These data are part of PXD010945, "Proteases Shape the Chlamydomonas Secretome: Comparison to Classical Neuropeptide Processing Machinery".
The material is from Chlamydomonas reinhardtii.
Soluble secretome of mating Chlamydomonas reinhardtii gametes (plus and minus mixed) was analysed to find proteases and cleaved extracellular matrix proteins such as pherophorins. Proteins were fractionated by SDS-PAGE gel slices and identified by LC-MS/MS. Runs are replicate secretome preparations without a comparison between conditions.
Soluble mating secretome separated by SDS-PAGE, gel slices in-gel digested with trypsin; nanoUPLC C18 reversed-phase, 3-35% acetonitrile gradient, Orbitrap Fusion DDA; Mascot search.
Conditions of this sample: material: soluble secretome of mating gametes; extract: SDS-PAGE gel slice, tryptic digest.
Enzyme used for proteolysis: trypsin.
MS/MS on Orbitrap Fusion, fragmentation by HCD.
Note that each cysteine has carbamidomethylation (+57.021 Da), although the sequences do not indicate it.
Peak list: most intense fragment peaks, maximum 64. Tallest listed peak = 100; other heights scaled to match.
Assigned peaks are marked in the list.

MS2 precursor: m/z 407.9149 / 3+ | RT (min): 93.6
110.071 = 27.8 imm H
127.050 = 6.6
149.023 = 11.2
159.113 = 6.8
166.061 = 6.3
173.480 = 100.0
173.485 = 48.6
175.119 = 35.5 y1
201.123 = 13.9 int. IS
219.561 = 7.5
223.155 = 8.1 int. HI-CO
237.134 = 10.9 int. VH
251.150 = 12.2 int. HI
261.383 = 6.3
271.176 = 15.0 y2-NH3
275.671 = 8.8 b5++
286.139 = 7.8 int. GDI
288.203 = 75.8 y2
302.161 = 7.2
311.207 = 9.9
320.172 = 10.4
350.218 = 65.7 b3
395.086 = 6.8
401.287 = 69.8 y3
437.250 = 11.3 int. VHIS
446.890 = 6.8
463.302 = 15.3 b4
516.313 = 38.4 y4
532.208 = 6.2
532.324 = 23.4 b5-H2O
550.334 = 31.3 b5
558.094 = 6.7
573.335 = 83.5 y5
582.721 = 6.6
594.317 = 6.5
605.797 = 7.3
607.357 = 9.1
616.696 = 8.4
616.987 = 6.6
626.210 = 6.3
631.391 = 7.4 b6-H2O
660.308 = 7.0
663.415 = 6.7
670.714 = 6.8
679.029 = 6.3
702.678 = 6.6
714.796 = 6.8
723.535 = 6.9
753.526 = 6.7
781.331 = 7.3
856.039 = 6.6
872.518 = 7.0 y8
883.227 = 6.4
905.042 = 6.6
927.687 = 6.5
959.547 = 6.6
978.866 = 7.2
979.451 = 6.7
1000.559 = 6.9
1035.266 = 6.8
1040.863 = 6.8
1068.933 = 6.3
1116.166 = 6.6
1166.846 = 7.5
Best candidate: LVHISVGDILR (high)
Modified residues: none | Calculated mass: 1220.7241 Da | Matched intensity: 56% | Cleavages seen: 8 of 10 | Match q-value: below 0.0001 | Protein: adenylate kinase (CHLRE_12g494850v5, A8JDN2) | Taxon: Chlamydomonas reinhardtii | Residues whose order the peaks leave open: L1-H3